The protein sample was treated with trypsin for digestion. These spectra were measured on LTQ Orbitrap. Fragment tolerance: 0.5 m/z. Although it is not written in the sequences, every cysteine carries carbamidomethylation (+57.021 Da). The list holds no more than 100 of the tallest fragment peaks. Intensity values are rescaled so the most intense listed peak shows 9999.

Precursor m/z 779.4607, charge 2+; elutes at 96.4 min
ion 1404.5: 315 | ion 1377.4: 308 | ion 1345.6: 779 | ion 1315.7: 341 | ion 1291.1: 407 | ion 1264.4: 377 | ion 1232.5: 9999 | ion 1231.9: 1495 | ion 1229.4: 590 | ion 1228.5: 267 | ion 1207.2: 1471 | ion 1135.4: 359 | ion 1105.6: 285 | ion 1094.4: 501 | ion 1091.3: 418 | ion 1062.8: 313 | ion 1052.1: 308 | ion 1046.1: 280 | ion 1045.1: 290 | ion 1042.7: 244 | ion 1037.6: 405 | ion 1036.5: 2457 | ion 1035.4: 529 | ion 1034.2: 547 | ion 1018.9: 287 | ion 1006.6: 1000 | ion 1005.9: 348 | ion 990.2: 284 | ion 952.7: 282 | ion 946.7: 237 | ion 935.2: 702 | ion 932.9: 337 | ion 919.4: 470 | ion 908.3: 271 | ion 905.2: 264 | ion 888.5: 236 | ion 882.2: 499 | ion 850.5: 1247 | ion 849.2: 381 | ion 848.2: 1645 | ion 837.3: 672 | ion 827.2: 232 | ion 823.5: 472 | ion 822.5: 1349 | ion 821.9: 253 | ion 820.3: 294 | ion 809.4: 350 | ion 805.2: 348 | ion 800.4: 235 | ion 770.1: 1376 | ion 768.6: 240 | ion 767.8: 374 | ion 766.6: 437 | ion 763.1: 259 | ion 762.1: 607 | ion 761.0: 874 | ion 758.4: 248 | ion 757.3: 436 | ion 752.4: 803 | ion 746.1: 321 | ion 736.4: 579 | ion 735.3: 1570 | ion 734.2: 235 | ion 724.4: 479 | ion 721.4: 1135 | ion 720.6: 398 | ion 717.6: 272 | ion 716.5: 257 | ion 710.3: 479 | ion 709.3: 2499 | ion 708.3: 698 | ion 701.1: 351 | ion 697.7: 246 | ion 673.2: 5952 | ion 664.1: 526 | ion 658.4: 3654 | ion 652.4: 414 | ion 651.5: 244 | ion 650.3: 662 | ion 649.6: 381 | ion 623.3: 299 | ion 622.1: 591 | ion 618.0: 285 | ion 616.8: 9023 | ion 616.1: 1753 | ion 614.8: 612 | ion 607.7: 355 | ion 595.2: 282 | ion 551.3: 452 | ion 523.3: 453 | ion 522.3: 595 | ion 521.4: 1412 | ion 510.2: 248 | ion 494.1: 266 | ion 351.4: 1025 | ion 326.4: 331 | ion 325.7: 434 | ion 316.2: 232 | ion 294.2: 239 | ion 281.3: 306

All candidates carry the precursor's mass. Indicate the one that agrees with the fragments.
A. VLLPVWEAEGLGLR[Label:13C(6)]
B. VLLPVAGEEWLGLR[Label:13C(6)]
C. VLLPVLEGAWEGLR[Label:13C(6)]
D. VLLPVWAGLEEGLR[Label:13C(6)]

Candidate A: VLLPVWEAEGLGLR[Label:13C(6)]. Matched b and y ions by option: 20 for A, 16 for B, 14 for C and 15 for D.

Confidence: very strong
What each peak is:
y2: 294.2
y3: 351.4
y5: 521.4
y11^2+: 616.8
y6: 650.3
y6 M+1: 651.5
y12^2+: 673.2
b6: 708.3
y7: 721.4
precursor-H2O^2+: 770.1
b7: 837.3
y8: 850.5
y9: 1036.5
b10: 1094.4
y11: 1232.5